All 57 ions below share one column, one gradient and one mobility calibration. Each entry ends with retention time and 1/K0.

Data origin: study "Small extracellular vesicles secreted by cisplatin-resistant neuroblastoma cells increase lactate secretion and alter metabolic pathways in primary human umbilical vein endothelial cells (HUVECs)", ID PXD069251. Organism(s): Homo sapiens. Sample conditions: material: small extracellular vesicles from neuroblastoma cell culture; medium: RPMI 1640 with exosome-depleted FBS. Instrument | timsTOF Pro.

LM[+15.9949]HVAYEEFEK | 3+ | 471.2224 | 20.5 min | 0.786
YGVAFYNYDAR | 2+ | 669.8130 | 31.1 min | 0.970
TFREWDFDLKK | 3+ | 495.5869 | 27.9 min | 0.764
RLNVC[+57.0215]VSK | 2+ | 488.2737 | 10.9 min | 0.829
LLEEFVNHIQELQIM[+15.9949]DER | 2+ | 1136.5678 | 45.2 min | 1.262
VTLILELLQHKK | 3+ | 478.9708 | 37.6 min | 0.763
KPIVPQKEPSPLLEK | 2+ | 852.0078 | 19.1 min | 1.106
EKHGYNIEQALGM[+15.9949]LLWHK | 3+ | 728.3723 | 44.1 min | 0.965
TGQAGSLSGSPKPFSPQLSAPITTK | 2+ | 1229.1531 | 31.2 min | 1.349
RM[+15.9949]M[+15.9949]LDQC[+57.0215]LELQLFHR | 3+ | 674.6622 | 33.7 min | 0.923
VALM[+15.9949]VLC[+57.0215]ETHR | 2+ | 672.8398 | 22.8 min | 0.985
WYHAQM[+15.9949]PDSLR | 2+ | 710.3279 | 17.6 min | 0.972
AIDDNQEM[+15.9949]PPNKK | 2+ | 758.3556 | 9.3 min | 1.008
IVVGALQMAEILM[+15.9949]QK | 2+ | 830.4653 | 49.1 min | 1.120
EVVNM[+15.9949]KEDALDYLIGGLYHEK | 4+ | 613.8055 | 44.8 min | 0.898
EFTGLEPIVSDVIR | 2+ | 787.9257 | 49.3 min | 1.041
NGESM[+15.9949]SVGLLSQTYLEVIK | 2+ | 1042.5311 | 48.6 min | 1.202
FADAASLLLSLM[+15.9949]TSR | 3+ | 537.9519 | 51.4 min | 0.879
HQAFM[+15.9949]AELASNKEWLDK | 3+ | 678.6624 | 26.2 min | 0.946
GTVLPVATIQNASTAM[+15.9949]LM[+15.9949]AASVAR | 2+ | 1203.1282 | 42.1 min | 1.315
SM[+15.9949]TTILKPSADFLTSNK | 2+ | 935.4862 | 31.1 min | 1.125
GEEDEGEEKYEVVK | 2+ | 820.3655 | 15.3 min | 1.036
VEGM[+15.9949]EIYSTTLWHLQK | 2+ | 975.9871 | 35.4 min | 1.207
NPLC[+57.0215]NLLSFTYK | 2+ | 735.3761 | 48.7 min | 1.013
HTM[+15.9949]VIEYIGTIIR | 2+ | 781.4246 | 38.6 min | 1.055
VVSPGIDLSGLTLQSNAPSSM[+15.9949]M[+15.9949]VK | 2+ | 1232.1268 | 42.0 min | 1.260
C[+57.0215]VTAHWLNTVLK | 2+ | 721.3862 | 33.7 min | 1.054
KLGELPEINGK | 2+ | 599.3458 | 22.5 min | 0.904
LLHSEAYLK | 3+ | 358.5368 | 16.7 min | 0.729
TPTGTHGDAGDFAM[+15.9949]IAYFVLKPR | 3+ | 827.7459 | 45.2 min | 1.090
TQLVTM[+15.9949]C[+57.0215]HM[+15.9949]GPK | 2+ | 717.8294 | 10.2 min | 1.002
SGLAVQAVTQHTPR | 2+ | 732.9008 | 19.6 min | 1.079
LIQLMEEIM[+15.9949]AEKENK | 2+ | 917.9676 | 34.7 min | 1.172
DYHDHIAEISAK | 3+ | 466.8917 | 15.3 min | 0.780
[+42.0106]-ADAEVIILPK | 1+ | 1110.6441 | 44.4 min | 1.217
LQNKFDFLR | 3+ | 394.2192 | 27.7 min | 0.766
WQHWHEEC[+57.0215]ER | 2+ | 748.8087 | 10.9 min | 1.013
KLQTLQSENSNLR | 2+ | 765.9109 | 14.0 min | 1.034
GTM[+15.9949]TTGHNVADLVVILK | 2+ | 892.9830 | 36.9 min | 1.222
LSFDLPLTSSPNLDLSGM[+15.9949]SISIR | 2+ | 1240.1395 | 54.2 min | 1.313
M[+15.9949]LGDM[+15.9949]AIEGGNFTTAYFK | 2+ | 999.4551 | 39.7 min | 1.166
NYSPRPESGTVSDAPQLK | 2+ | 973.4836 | 18.9 min | 1.140
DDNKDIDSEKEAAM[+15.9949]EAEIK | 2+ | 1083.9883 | 18.8 min | 1.168
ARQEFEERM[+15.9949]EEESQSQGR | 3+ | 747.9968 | 9.7 min | 0.895
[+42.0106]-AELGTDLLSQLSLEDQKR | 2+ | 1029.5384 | 47.1 min | 1.271
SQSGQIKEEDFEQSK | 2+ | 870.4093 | 13.5 min | 1.083
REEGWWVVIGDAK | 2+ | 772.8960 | 38.7 min | 1.035
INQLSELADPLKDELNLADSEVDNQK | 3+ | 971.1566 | 48.9 min | 1.033
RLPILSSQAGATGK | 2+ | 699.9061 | 19.8 min | 0.985
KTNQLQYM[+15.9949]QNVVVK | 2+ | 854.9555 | 17.3 min | 1.094
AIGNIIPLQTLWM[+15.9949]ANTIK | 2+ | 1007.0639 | 54.6 min | 1.185
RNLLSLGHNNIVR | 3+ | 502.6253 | 21.8 min | 0.818
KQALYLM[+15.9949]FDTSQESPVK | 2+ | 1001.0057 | 31.6 min | 1.181
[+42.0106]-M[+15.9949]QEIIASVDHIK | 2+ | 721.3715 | 36.5 min | 1.048
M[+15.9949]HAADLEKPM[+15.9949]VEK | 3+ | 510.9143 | 10.5 min | 0.843
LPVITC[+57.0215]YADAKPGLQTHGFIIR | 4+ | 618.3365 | 37.9 min | 0.922
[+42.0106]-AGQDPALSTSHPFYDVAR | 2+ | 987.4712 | 35.2 min | 1.149